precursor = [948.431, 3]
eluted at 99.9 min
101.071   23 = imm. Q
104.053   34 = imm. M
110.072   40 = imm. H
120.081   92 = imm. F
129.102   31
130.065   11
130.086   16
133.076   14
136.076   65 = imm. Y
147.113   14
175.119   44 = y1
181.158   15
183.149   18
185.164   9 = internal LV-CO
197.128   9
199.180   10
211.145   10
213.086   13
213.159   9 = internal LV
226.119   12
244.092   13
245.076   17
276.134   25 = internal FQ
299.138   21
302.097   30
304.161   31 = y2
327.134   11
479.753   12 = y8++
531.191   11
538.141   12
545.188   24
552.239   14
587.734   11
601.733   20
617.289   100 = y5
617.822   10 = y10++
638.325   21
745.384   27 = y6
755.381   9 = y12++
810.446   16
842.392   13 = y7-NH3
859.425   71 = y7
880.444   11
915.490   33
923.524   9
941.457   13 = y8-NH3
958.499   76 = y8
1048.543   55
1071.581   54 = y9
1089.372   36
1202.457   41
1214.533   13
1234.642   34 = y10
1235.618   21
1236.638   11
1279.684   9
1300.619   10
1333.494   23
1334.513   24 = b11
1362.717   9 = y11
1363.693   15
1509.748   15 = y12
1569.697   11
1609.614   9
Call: EGLHC(+57.02)DFAC(+57.02)LMFQYLVNKPSEER [0.90]
Calculated monoisotopic mass: 2842.2877 Da
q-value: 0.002
Source protein: Ribonucleoside-diphosphate reductase subunit M2 B (RRM2B, Q7LG56)
Specificity: one end was not made by the enzyme

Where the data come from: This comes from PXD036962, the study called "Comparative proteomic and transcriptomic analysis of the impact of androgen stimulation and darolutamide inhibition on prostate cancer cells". The sample analysed here came from Homo sapiens. Digestion: trypsin. Data were collected with HCD fragmentation on Q Exactive Plus.